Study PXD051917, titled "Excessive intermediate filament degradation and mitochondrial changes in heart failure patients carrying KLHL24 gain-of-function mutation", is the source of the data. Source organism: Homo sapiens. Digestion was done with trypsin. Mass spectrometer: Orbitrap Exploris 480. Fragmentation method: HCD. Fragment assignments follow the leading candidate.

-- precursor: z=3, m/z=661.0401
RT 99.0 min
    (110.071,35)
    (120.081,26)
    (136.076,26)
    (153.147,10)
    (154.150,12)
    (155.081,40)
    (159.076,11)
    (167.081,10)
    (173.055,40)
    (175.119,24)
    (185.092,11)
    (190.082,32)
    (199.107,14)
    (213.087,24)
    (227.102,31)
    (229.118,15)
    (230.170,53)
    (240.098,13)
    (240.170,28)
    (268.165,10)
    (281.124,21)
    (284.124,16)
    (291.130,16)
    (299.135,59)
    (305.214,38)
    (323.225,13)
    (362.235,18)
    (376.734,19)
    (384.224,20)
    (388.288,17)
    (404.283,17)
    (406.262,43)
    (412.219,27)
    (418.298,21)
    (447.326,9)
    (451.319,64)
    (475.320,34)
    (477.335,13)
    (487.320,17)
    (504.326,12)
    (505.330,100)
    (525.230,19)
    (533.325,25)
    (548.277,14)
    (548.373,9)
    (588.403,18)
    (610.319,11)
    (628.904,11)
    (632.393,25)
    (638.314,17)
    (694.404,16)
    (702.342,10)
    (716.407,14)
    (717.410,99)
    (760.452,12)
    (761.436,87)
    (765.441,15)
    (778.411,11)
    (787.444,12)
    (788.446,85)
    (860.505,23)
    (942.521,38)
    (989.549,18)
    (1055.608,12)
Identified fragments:
m/z 451.319: y1+ +K[TMTpro]
m/z 694.404: y3+ +NE
m/z 765.441: y4+ +A
m/z 418.298: b1+ +[TMTpro]-L
m/z 533.325: b2+ +D
m/z 632.393: b3+ +V
m/z 761.436: b4+ +E
m/z 860.505: b5+ +V
m/z 989.549: b6+ +E
m/z 505.330: a2+
m/z 305.214: cleaved tag
Best candidate: [TMTpro]-LDVEVEQVANEK[TMTpro]
Probability: 0.99
Chemical formula: C74[13C]14H147N17[15N]4O29
Calculated mass: 1980.1025 Da
Bonds covered: 9 of 11
Protein's organism: Homo sapiens
Neutral mass: 1980.098 Da
Order taken from the database: Q7-V8, N10-E11